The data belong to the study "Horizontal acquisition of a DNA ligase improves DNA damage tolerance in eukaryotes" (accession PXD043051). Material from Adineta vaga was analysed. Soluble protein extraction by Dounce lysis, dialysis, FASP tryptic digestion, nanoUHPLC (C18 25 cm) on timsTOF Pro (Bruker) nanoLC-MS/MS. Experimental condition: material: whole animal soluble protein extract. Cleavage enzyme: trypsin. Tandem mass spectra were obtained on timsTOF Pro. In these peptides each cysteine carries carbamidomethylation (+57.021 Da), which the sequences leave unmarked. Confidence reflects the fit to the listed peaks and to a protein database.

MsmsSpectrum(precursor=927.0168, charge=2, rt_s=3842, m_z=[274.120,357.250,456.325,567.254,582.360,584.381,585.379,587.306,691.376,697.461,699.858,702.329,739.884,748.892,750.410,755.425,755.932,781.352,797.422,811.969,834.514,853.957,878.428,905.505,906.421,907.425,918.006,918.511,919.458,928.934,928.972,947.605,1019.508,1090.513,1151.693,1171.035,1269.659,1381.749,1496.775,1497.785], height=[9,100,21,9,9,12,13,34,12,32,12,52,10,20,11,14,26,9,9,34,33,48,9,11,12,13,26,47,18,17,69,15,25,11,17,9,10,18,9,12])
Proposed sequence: TELKDDGFLHIQVPIK, 99%
Elemental formula: C85H137N21O25
Error: +5.2 ppm
Intensity explained: 73%
Cleavages seen: 13 of 15
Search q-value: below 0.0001
Neutral mass: 1852.019 Da
Explained peaks:
m/z 357.250: y3
m/z 702.329: b6
m/z 853.957: b15++
m/z 918.511: precursor-NH3++
m/z 587.306: b5
m/z 811.969: y14++
m/z 834.514: y7
m/z 697.461: y6
m/z 918.006: precursor-H2O++
m/z 1019.508: b9
m/z 456.325: y4
m/z 748.892: b13++
m/z 1381.749: y12
m/z 1151.693: y10
m/z 947.605: y8
m/z 755.425: y13++
m/z 907.425: b8 13C
m/z 584.381: y5
m/z 906.421: b8
m/z 691.376: y12++
m/z 1497.785: b13 13C
m/z 739.884: b13-H2O++
m/z 1269.659: b11
m/z 1496.775: b13
m/z 797.422: b14++
m/z 878.428: a8